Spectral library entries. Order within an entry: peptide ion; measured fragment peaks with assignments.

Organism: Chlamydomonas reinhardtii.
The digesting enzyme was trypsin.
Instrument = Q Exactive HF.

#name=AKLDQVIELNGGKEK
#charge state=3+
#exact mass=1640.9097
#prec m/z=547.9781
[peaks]
[1190.550,49]
[1096.632,999]
[1087.531,123]
[1087.526,81]
[1079.609,93]
[1077.606,82]
[1039.556,54]
[987.542,117] y9
[940.516,76]
[913.468,119]
[897.499,62] b8
[884.481,56]
[874.460,267] y8
[856.467,200]
[855.478,46]
[840.436,80]
[825.467,533]
[823.399,193]
[820.363,68]
[811.398,89]
[809.478,127]
[797.472,209]
[785.465,103]
[766.425,41]
[759.400,112]
[755.402,36]
[745.418,169] y7
[731.349,38]
[728.373,82]
[721.343,34]
[710.357,27]
[705.335,32]
[700.369,37]
[696.430,28]
[692.322,27]
[689.343,44]
[685.337,39]
[672.380,183]
[663.347,107]
[655.380,241] b6
[648.303,39]
[642.318,33]
[632.339,269] y6
[627.376,27]
[618.317,94]
[615.314,41] y6-NH3
[587.285,37]
[556.312,41] b5
[550.319,113]
[518.292,121] y5
[486.245,25]
[461.272,27] y4
[365.189,24]
[357.177,35] internal-LDQ
[311.136,30]
[272.172,172]
[254.114,24]
[249.159,27]
[244.165,42]
[175.119,42]
[147.113,29] y1
[143.118,26]
[136.076,36]
[129.102,98] y1-H2O
END
Conf.: confident

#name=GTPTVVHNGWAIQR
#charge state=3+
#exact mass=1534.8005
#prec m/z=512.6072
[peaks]
[1004.503,310]
[981.504,639] y8
[912.413,486]
[865.759,160]
[844.443,508] y7
[842.471,192]
[825.377,999]
[821.433,241]
[814.495,40]
[779.435,238]
[754.351,501]
[744.390,284]
[730.409,244] y6
[717.323,186]
[693.417,159]
[673.385,195] y5
[649.297,154]
[644.330,120]
[632.368,190]
[607.282,461]
[589.272,335]
[585.291,172]
[579.322,191]
[555.285,169]
[553.369,55]
[531.249,178]
[504.273,345]
[491.254,233] y8++
[487.302,160] y4
[469.385,63]
[444.217,285]
[438.700,54]
[429.270,56]
[428.271,55]
[417.625,54]
[409.206,54]
[401.239,71]
[397.209,66]
[380.137,63]
[375.675,61]
[365.458,43]
[345.174,63]
[327.168,49]
[326.171,114]
[317.145,38]
[315.203,44]
[303.175,42] y2
[298.176,46]
[295.142,45]
[288.202,547]
[283.140,56]
[254.149,112]
[250.119,56]
[232.140,44]
[219.135,91]
[201.086,38]
[199.107,46]
[193.097,39]
[175.119,239] y1
[147.113,89]
[136.076,156]
[130.086,63]
[129.102,213]
[120.081,144]
END
Conf.: confident

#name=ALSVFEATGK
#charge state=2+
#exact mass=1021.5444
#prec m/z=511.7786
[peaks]
[1033.661,578]
[1024.590,999]
[1016.623,169]
[1005.577,142]
[850.475,100]
[838.425,683] y8
[822.477,125]
[812.486,96]
[792.429,269]
[748.412,130]
[741.450,117]
[734.410,241]
[727.409,400]
[718.346,76]
[652.331,552] y6
[621.329,130]
[618.294,73]
[608.354,77]
[580.360,72]
[566.865,81]
[557.339,54]
[545.282,66]
[531.291,127]
[505.266,156] y5
[482.260,50]
[465.324,27]
[460.253,39]
[444.254,104]
[426.245,73]
[423.197,28]
[422.202,42]
[420.221,48]
[415.264,47]
[376.218,71] y4
[371.230,43] b4
[354.139,57]
[348.154,57] internal-FEA
[341.180,29]
[309.155,22]
[305.180,88] y3
[303.514,26]
[298.184,38]
[291.914,22]
[277.116,33]
[272.162,40] b3
[269.125,37]
[261.157,22]
[254.149,59] b3-H2O
[251.149,21]
[219.135,36]
[215.139,25]
[213.160,25]
[204.134,37] y2
[201.123,35]
[200.139,44]
[197.128,23]
[191.117,22]
[175.119,188]
[157.133,159] a2
[147.113,36] y1
[136.076,94]
[130.086,26] y1-NH3
[129.102,99] y1-H2O
[120.081,77] imm. F
END
Conf.: confident